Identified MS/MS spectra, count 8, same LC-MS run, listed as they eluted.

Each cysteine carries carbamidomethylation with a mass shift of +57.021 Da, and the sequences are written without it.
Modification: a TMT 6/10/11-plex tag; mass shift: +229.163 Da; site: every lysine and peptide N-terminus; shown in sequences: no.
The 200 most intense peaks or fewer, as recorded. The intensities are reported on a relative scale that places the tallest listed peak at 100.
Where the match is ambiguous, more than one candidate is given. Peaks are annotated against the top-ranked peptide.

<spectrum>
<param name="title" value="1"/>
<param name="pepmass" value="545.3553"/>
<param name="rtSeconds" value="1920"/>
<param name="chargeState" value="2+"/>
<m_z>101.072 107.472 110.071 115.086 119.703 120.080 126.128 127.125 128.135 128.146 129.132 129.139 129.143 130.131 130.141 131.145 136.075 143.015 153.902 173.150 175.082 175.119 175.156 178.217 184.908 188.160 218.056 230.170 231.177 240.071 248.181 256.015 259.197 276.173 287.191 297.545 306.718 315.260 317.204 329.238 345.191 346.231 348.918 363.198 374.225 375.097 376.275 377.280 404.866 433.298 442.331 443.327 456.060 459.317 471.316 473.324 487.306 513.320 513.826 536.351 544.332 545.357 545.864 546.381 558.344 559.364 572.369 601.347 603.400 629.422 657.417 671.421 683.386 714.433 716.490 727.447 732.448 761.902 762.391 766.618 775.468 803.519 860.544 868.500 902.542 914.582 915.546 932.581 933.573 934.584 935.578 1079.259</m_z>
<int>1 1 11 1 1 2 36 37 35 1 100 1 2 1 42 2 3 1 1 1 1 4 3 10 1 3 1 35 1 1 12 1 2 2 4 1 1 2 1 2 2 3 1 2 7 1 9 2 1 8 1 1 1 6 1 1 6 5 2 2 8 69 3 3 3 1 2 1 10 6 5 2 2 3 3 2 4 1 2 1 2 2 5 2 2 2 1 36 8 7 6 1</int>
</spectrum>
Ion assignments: y1 = 376.275 | y2 = 433.298 | y4 = 603.400 | y5 = 716.490 | y6 = 803.519 | b1 = 287.191 | b2 = 374.225 | b3 = 487.306 | b5 = 657.417 | b6 = 714.433 | a1 = 259.197 | a2 = 346.231 | a3 = 459.317 | a5 = 629.422 | precursor-H2O++ = 536.351 | precursor++ = 545.357 | whole tag = 230.170 | tag reporter = 126.128 | tag reporter = 127.125 | tag reporter = 128.135 | tag reporter = 129.132 | tag reporter = 129.139 | tag reporter = 129.143 | tag reporter = 130.131 | tag reporter = 130.141 | tag reporter = 131.145 | y1 isotope = 377.280 | precursor++ isotope = 545.864
Suggested sequence: GSIGLGK
Chance of being right: 95%
Modifications: only the fixed ones
Explained intensity: 69%
Bond coverage: 5 of 6

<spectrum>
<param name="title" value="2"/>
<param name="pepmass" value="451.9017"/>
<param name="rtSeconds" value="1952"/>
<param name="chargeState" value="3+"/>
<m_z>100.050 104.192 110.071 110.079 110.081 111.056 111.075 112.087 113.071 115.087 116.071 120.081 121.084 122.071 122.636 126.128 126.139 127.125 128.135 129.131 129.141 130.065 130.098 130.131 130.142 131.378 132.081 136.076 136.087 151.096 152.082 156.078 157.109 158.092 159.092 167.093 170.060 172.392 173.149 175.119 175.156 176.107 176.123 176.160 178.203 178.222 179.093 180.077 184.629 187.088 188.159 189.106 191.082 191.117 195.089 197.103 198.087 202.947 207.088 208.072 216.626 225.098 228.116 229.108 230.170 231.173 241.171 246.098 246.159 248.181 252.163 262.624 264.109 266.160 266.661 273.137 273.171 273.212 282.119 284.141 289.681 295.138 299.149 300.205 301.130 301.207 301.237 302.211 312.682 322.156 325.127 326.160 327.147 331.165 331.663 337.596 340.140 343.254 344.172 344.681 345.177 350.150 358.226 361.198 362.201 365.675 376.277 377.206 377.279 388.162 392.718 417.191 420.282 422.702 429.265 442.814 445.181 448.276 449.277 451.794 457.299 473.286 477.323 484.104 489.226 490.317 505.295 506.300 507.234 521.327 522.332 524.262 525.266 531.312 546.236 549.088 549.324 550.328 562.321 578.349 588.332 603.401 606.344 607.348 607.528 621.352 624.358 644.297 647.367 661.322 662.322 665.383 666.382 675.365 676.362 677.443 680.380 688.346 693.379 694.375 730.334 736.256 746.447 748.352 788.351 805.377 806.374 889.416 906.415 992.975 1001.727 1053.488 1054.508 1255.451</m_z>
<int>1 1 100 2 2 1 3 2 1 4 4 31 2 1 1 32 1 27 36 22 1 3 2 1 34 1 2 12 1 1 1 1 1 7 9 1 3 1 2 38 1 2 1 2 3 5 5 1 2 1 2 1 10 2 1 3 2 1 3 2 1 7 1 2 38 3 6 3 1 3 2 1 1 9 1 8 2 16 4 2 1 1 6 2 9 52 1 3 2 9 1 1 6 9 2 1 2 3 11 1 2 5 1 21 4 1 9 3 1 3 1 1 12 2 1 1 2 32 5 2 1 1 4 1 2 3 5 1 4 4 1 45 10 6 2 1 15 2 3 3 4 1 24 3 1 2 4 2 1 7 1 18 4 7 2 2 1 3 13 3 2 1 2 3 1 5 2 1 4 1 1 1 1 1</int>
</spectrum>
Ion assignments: y1 = 175.119 | y2 = 361.198 | y3 = 524.262 | y4 = 661.322 | y4++ = 331.165 | y5 = 748.352 | y6 = 805.377 | y7 = 906.415 | y8 = 1053.488 | b1 = 301.207 | b2 = 448.276 | b3 = 549.324 | b4 = 606.344 | b5 = 693.379 | y1-H2O = 157.109 | y1-NH3 = 158.092 | y2-NH3 = 344.172 | y3-NH3 = 507.234 | y4-NH3 = 644.297 | y5-H2O++ = 365.675 | y6-NH3 = 788.351 | b3-H2O = 531.312 | b4-H2O = 588.332 | b5-H2O = 675.365 | a1 = 273.212 | a2 = 420.282 | a3 = 521.327 | a4 = 578.349 | a5 = 665.383 | SH-CO internal = 197.103 | SH-H2O internal = 207.088 | SH internal = 225.098 | GSH-H2O internal = 264.109 | HY-CO internal = 273.137 | GSH internal = 282.119 | HY internal = 301.130 | YW-CO internal = 322.156 | YW internal = 350.150 | SHY internal = 388.162 | GSHY internal = 445.181 | immonium H = 110.071 | immonium R-NH3 = 112.087 | immonium F = 120.081 | immonium Y = 136.076 | immonium W = 159.092 | whole tag = 230.170 | tag reporter = 126.128 | tag reporter = 127.125 | tag reporter = 128.135 | tag reporter = 129.131 | tag reporter = 129.141 | tag reporter = 130.131 | tag reporter = 130.142 | immonium F isotope = 121.084 | y1 isotope = 176.123 | whole tag isotope = 231.173 | b1 isotope = 302.211 | y4++ isotope = 331.663 | y2-NH3 isotope = 345.177 | y2 isotope = 362.201 | b2 isotope = 449.277 | a3 isotope = 522.332 | y3 isotope = 525.266 | b3 isotope = 550.328 | b4 isotope = 607.348 | y4 isotope = 662.322 | a5 isotope = 666.382 | b5-H2O isotope = 676.362 | y6 isotope = 806.374
Suggested sequence: AFTGSHYWR
Chance of being right: 99%
Modifications: only the fixed ones
Explained intensity: 79%
Bond coverage: 8 of 8

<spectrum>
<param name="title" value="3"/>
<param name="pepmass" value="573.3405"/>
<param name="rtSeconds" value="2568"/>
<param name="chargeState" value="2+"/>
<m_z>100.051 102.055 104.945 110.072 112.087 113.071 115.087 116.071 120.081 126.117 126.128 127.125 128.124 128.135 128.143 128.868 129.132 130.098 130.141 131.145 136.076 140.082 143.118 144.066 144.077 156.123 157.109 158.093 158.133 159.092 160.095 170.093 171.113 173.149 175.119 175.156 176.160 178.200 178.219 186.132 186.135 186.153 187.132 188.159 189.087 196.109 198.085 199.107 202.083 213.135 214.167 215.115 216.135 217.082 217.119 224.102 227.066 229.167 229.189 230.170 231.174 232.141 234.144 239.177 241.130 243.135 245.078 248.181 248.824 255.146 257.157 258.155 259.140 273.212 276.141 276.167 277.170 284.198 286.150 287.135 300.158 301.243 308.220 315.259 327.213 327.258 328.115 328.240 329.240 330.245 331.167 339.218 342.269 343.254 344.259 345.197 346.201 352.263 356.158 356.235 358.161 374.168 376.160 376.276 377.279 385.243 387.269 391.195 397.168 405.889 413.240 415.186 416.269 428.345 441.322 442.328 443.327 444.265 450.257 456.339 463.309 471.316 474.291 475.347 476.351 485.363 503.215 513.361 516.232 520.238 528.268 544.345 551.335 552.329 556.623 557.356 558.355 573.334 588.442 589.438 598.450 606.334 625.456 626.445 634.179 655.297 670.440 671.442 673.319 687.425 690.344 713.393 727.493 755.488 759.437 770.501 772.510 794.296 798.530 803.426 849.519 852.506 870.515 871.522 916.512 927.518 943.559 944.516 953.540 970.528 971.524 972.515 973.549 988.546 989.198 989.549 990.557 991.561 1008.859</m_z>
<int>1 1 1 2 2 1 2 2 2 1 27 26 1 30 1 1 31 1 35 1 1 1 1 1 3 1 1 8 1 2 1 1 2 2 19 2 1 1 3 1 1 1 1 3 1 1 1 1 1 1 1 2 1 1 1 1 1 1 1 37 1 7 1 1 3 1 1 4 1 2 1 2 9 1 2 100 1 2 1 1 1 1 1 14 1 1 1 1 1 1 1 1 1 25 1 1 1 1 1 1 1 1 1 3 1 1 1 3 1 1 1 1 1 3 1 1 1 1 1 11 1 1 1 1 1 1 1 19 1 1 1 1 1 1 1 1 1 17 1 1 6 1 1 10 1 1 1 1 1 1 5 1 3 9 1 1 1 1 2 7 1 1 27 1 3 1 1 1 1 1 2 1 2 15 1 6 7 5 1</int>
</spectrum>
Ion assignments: y1 = 175.119 | y2 = 276.167 | y3 = 391.195 | y4 = 520.238 | y6 = 690.344 | y7 = 803.426 | b1 = 343.254 | b2 = 456.339 | b3 = 513.361 | b4 = 626.445 | b5 = 755.488 | b6 = 870.515 | y1-H2O = 157.109 | y1-NH3 = 158.093 | y2-H2O = 258.155 | y2-NH3 = 259.140 | y3-NH3 = 374.168 | y4-NH3 = 503.215 | y6-NH3 = 673.319 | b6-H2O = 852.506 | a1 = 315.259 | a2 = 428.345 | a3 = 485.363 | a4 = 598.450 | a5 = 727.493 | LG-CO internal = 143.118 | LG internal = 171.113 | DT-CO internal = 189.087 | DT internal = 217.082 | ED-H2O internal = 227.066 | LE internal = 243.135 | ED internal = 245.078 | LGL internal = 284.198 | GLE internal = 300.158 | LED internal = 358.161 | LGLE internal = 413.240 | GLED internal = 415.186 | immonium E = 102.055 | immonium R-NH3 = 112.087 | whole tag = 230.170 | tag reporter = 126.117 | tag reporter = 126.128 | tag reporter = 127.125 | tag reporter = 128.124 | tag reporter = 128.135 | tag reporter = 128.143 | tag reporter = 129.132 | tag reporter = 130.141 | tag reporter = 131.145 | whole tag isotope = 231.174 | y2 isotope = 277.170 | b1 isotope = 344.259 | b6 isotope = 871.522
Suggested sequence: LLGLEDTR
Chance of being right: 99%
Modifications: only the fixed ones
Explained intensity: 75%
Bond coverage: 7 of 7

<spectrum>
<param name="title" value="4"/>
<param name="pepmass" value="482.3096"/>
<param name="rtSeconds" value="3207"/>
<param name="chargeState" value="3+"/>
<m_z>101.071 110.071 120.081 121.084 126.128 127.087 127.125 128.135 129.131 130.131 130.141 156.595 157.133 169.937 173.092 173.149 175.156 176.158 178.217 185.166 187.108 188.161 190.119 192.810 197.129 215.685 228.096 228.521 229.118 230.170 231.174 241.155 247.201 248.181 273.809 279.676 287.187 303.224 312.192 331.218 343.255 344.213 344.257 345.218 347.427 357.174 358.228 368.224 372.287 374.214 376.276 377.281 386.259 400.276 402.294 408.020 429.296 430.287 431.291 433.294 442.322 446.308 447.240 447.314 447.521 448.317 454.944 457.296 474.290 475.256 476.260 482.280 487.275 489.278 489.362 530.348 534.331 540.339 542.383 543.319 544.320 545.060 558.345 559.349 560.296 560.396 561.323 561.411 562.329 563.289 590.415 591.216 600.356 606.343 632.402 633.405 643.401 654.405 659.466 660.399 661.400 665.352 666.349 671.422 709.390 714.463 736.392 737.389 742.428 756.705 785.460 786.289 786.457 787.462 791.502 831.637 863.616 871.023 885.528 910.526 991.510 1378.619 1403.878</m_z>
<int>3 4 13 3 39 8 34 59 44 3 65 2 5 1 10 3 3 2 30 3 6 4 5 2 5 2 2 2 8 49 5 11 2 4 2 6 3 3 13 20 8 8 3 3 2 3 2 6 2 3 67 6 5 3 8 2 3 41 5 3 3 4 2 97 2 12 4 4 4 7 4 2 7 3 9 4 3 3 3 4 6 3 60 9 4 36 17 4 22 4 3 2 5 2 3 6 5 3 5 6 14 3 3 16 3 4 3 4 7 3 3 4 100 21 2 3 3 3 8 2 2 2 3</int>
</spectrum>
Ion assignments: y1 = 376.276 | y2 = 447.314 | y3 = 560.396 | y4 = 659.466 | b1 = 331.218 | b2 = 430.287 | b3 = 558.345 | b5 = 786.457 | b6 = 885.528 | y3-H2O = 542.383 | b3-H2O = 540.339 | b4-NH3 = 654.405 | a1 = 303.224 | a2 = 402.294 | a3 = 530.348 | LD internal = 229.118 | QLD internal = 357.174 | immonium Q = 101.071 | whole tag = 230.170 | tag reporter = 126.128 | tag reporter = 127.125 | tag reporter = 128.135 | tag reporter = 129.131 | tag reporter = 130.131 | tag reporter = 130.141 | whole tag isotope = 231.174 | y1 isotope = 377.281 | b2 isotope = 431.291 | y2 isotope = 448.317 | b3 isotope = 559.349 | b5 isotope = 787.462
Suggested sequence: TVQLDVLAK
Chance of being right: 99%
Modifications: only the fixed ones
Explained intensity: 64%
Bond coverage: 7 of 8

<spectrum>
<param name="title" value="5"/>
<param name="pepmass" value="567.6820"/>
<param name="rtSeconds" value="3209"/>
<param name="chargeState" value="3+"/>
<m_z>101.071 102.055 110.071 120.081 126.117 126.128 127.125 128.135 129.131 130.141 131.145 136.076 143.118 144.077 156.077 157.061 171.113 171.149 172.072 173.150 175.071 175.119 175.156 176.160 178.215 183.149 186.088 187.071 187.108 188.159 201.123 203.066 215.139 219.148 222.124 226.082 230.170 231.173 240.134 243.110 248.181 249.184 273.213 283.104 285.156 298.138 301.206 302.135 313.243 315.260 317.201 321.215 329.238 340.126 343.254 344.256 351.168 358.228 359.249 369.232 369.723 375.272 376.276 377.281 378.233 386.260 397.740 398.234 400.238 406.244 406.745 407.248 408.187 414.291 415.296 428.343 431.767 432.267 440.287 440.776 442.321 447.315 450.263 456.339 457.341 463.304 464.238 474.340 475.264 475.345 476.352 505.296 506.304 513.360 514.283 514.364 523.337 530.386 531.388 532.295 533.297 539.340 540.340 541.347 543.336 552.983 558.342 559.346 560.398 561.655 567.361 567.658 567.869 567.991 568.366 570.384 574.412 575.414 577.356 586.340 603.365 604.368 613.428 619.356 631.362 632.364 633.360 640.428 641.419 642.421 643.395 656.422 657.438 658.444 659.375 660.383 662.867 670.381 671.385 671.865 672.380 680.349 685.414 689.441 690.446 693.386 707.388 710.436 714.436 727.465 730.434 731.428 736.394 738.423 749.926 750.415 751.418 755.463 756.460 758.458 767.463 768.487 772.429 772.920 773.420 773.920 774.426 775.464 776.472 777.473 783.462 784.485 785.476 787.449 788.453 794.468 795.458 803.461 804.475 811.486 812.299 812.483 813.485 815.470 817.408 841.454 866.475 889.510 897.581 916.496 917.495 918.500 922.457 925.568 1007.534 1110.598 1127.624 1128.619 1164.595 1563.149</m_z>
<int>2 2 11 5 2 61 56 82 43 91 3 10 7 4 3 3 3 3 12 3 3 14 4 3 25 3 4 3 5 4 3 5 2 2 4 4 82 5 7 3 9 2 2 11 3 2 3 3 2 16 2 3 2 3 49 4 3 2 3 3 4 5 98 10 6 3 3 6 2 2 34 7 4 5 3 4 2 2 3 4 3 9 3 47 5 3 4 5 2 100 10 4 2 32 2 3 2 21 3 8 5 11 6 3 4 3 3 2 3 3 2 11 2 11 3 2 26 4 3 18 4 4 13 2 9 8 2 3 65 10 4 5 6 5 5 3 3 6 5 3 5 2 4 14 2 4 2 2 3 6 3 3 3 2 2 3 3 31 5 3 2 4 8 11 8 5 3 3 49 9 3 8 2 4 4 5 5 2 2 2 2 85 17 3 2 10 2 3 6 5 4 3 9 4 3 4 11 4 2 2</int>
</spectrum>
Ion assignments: y1 = 376.276 | y2 = 475.345 | y3 = 574.412 | y4 = 689.441 | y5 = 776.472 | b1 = 343.254 | b2 = 456.339 | b3 = 513.360 | b4 = 641.419 | b5 = 755.463 | b6 = 812.483 | b7 = 925.568 | b9 = 1127.624 | y1-NH3 = 359.249 | y5-H2O = 758.458 | b6-H2O = 794.468 | b6-NH3 = 795.458 | b9-NH3 = 1110.598 | a1 = 315.260 | a2 = 428.343 | a4 = 613.428 | a5 = 727.465 | a6 = 784.485 | LG-CO internal = 143.118 | NG-CO internal = 144.077 | LG internal = 171.113 | NG internal = 172.072 | SD-CO internal = 175.071 | GQ internal = 186.088 | IS internal = 201.123 | SD internal = 203.066 | QN internal = 243.110 | NGI internal = 285.156 | SDV internal = 302.135 | immonium Q = 101.071 | whole tag = 230.170 | tag reporter = 126.117 | tag reporter = 126.128 | tag reporter = 127.125 | tag reporter = 128.135 | tag reporter = 129.131 | tag reporter = 130.141 | tag reporter = 131.145 | whole tag isotope = 231.173 | b1 isotope = 344.256 | y1 isotope = 377.281 | b2 isotope = 457.341 | y2 isotope = 476.352 | b3 isotope = 514.364 | y3 isotope = 575.414 | b4 isotope = 642.421 | y4 isotope = 690.446 | b5 isotope = 756.460 | y5 isotope = 777.473 | b6 isotope = 813.485 | b9 isotope = 1128.619
Suggested sequence: ILGQNGISDVVK
Chance of being right: 99%
Modifications: only the fixed ones
Explained intensity: 65%
Bond coverage: 11 of 11

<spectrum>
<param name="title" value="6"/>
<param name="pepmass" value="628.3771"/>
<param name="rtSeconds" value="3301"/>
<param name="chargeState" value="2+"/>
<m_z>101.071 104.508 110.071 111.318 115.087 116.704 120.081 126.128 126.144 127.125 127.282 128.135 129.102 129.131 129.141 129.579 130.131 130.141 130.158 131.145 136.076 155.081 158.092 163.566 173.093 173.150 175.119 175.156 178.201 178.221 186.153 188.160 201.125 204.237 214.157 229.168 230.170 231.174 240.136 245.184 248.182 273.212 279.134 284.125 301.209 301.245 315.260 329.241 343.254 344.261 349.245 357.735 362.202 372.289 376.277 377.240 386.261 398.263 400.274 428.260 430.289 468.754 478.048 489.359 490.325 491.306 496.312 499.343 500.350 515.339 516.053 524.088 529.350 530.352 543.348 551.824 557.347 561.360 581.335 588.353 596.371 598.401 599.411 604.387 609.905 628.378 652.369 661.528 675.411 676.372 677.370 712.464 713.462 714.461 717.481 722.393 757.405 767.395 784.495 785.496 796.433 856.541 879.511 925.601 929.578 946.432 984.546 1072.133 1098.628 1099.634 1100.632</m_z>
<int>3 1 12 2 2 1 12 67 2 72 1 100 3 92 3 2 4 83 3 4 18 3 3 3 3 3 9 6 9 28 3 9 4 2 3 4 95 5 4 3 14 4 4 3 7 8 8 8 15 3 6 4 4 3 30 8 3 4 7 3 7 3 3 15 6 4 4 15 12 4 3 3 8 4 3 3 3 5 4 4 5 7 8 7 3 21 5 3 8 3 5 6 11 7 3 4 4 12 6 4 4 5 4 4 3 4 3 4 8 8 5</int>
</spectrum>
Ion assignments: y1 = 376.277 | y2 = 489.359 | y3 = 604.387 | y4 = 675.411 | y6 = 879.511 | b1 = 377.240 | b3 = 581.335 | b4 = 652.369 | b5 = 767.395 | a1 = 349.245 | a2 = 496.312 | precursor++ = 628.378 | immonium F = 120.081 | whole tag = 230.170 | tag reporter = 126.128 | tag reporter = 127.125 | tag reporter = 128.135 | tag reporter = 129.131 | tag reporter = 129.141 | tag reporter = 130.131 | tag reporter = 130.141 | tag reporter = 131.145 | whole tag isotope = 231.174
Suggested sequence: FFGADLK
Chance of being right: 95%
Modifications: only the fixed ones
Explained intensity: 59%
Bond coverage: 5 of 6

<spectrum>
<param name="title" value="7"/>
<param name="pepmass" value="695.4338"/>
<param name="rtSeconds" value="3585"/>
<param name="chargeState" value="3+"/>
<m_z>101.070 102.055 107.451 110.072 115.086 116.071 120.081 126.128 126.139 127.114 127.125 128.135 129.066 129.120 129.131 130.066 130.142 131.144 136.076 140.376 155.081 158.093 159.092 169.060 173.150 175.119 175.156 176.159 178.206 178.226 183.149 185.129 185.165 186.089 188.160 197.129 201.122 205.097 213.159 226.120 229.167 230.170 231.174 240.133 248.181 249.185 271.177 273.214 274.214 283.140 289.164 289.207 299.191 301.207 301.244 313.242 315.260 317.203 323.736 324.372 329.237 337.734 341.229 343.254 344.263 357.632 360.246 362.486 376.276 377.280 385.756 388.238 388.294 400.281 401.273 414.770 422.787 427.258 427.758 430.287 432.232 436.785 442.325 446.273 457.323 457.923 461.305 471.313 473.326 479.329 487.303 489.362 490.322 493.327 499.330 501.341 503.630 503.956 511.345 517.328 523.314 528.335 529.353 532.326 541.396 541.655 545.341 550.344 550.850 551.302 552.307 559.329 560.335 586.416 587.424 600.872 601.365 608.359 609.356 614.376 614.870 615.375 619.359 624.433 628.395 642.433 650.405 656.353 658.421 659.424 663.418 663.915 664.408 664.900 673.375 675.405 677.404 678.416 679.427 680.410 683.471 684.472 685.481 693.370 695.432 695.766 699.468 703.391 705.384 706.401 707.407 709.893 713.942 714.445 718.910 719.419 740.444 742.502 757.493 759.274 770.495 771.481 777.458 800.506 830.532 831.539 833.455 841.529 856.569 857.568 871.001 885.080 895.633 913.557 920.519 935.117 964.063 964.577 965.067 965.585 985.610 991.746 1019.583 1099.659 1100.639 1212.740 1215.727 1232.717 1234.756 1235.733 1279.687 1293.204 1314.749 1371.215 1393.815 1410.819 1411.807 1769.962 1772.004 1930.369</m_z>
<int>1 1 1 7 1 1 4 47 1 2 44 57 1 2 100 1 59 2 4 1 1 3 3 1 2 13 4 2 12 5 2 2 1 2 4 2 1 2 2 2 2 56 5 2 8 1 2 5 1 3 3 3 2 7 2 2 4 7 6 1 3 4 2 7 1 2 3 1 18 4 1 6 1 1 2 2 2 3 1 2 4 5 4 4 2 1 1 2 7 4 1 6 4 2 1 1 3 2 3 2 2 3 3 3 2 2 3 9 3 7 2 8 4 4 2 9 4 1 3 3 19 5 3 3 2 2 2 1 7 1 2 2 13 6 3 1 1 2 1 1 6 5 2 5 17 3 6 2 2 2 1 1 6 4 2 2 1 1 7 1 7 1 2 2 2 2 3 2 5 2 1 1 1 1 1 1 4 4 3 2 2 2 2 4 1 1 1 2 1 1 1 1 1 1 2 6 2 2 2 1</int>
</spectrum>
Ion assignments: y1 = 175.119 | y4 = 446.273 | y5 = 545.341 | y6 = 658.421 | y7 = 757.493 | y8 = 856.569 | y9 = 985.610 | y10 = 1099.659 | y11 = 1212.740 | y13 = 1410.819 | b1 = 317.203 | b2++ = 337.734 | b4++ = 436.785 | b5++ = 493.327 | b6++ = 550.344 | b7++ = 614.870 | b8++ = 664.408 | b9++ = 713.942 | b10++ = 770.495 | y1-NH3 = 158.093 | y2-NH3 = 271.177 | y3-H2O = 341.229 | y13-NH3 = 1393.815 | a1 = 289.207 | precursor+++ = 695.432 | immonium E = 102.055 | whole tag = 230.170 | tag reporter = 126.128 | tag reporter = 127.125 | tag reporter = 128.135 | tag reporter = 129.131 | tag reporter = 130.142 | tag reporter = 131.144 | whole tag isotope = 231.174 | b6++ isotope = 550.850 | b7++ isotope = 615.375 | y6 isotope = 659.424 | precursor+++ isotope = 695.766 | b9++ isotope = 714.445 | y8 isotope = 857.568
Suggested sequence: SKPTLNEVVIVSAIR
Chance of being right: 99%
Modifications: only the fixed ones
Explained intensity: 56%
Bond coverage: 11 of 14

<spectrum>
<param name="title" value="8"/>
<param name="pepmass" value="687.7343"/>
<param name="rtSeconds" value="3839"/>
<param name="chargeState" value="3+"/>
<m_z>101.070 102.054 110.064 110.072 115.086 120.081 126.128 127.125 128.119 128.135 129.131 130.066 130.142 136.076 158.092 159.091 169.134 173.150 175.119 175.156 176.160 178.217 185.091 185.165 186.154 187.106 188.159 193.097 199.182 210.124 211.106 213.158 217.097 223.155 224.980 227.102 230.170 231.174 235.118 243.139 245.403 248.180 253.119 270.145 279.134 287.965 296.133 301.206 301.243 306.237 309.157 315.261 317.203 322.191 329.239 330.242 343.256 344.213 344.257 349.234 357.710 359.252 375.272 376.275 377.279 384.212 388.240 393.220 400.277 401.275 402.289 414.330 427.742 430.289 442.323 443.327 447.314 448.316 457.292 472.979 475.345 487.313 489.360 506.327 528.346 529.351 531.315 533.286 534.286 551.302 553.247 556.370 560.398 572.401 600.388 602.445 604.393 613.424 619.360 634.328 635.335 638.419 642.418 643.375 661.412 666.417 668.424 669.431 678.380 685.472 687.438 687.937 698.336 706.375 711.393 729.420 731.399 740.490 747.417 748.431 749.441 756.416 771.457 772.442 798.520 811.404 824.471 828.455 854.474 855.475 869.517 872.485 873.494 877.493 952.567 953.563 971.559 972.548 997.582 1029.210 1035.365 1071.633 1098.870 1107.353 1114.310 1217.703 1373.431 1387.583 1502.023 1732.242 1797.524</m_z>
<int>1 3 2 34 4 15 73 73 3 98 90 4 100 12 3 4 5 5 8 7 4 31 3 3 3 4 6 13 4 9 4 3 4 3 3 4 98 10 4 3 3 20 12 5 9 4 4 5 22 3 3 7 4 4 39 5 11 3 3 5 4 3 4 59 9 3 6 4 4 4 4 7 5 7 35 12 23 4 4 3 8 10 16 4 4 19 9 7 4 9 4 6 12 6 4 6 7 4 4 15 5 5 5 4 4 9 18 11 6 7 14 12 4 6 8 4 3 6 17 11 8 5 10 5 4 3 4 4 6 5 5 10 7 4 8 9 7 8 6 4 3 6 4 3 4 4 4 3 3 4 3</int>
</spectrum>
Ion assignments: y1 = 376.275 | y2 = 475.345 | y3 = 604.393 | y4 = 661.412 | y5 = 748.431 | y6 = 877.493 | b1 = 329.239 | b2 = 457.292 | b3 = 643.375 | b6 = 872.485 | b7 = 971.559 | y1-NH3 = 359.252 | y7-H2O = 972.548 | y8-H2O = 1071.633 | b6-H2O = 854.474 | a1 = 301.243 | immonium Q = 101.070 | immonium E = 102.054 | immonium W = 159.091 | whole tag = 230.170 | tag reporter = 126.128 | tag reporter = 127.125 | tag reporter = 128.135 | tag reporter = 129.131 | tag reporter = 130.142 | whole tag isotope = 231.174 | b1 isotope = 330.242 | y1 isotope = 377.279 | y5 isotope = 749.441 | b6-H2O isotope = 855.475 | b6 isotope = 873.494
Suggested sequence: VQWAGTVVLESGEVK via the M+1 peak
Chance of being right: 99%
Modifications: only the fixed ones
Explained intensity: 49%
Bond coverage: 11 of 14

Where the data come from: The sample was obtained from Mus musculus. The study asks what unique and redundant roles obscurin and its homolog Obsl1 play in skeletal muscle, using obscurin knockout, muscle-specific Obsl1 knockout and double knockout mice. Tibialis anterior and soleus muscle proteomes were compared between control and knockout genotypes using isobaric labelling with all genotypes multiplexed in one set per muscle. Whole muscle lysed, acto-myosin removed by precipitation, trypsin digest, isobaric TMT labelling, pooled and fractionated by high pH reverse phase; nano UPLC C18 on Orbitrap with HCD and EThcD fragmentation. Conditions of this sample: run type: fraction series; material: soleus muscle. Protease used: trypsin. MS2 spectra: HCD, acquired on LTQ Orbitrap Elite.